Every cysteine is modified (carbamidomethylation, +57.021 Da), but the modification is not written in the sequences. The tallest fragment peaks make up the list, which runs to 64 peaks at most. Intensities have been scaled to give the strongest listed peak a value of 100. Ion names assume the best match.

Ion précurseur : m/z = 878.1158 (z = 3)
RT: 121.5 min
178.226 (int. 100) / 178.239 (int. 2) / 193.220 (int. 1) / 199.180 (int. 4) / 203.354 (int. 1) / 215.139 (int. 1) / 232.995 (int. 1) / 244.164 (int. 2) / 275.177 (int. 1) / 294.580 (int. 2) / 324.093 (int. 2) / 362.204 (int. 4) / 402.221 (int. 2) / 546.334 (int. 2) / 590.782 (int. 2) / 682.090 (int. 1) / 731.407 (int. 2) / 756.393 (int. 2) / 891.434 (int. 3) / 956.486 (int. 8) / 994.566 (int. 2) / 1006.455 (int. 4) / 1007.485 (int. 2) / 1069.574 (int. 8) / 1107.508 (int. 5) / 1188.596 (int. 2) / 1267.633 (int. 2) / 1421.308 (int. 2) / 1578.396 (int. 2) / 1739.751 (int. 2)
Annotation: y3 362.20, b3 402.22, y5 546.33, y7 731.41, b7 756.39, y8 891.43, b9 956.49, y9 1006.46, b10 1069.57, y10 1107.51
Peptide matches: {"KLCPGISAEIITELTDCNAALSQK": "probable, 90%"}
Calculated mass: 2631.3248 Da; Precursor mass error: +0.3 ppm

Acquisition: Source species: Arabidopsis thaliana. The sample: strain: Col-0; method: IP-MS, 140 min gradient, Orbitrap. For digestion, trypsin was used. Ion dissociation was performed by HCD.